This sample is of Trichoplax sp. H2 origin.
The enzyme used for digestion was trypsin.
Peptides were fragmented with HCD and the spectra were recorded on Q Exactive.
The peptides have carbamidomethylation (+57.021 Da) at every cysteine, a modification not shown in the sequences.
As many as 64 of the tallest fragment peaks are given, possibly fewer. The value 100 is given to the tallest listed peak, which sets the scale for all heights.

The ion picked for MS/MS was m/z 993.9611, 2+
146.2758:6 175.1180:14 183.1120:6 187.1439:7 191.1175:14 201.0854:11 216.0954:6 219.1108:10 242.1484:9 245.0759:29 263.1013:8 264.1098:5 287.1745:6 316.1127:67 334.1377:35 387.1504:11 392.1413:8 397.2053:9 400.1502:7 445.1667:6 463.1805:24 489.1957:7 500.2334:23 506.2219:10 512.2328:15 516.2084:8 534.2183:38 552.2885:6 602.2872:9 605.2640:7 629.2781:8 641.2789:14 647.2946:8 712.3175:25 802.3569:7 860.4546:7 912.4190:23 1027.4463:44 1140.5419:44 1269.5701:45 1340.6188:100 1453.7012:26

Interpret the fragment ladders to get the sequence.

The precursor's neutral mass is 1985.908 Da, given m/z 993.9611 and charge 2+.

y series, C-terminal residue first, counted from water plus a proton (19.018):
y ion 397.2053: +378.1875 = a gap of unknown composition
y ion 512.2328: +115.0275 = D
y ion 641.2789: +129.0461 = E
y ion 712.3175: +71.0386 = A
y ion 912.4190: +200.1015 = possibly L/I + S, or T + V
y ion 1027.4463: +115.0273 = D
y ion 1140.5419: +113.0956 = L/I
y ion 1269.5701: +129.0282 = E
y ion 1340.6188: +71.0487 = A
y ion 1453.7012: +113.0824 = L/I
The whole peptide (MH+) lies 533.21 above the last y ion, matching a gap of unknown composition

b series, N-terminal residue first, counted from a proton (1.007):
b2 219.1108: +218.1035 = possibly A + F
b3 334.1377: +115.0269 = D
b4 463.1805: +129.0428 = E
b5 534.2183: +71.0378 = A
b6 647.2946: +113.0763 = L/I

Combined: <gap 218.1035>DEALAELD<gap 200.1015>AED<gap 378.1875>. These steps give only the mass of each gap. Any L could be I.

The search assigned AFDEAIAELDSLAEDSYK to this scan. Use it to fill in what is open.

AF accounts for the 218.1035 gap (calc. 218.106).
SL accounts for the 200.1015 gap (calc. 200.116).
SYK accounts for the 378.1875 gap (calc. 378.190).
Its calculated mass is 1985.911 Da, and the precursor gives 1985.908.

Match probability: 0.99
Peak labels:
191.1175  a2
201.0854  int. EA
219.1108  b2
245.0759  int. DE
263.1013  int. FD
316.1127  int. DEA
334.1377  b3
392.1413  int. FDE
397.2053  y3
445.1667  b4-H2O
463.1805  b4
506.2219  a5
512.2328  y4
516.2084  b5-H2O
534.2183  b5
641.2789  y5
647.2946  b6
712.3175  y6
912.4190  y8
1027.4463  y9
1140.5419  y10
1269.5701  y11
1340.6188  y12
1453.7012  y13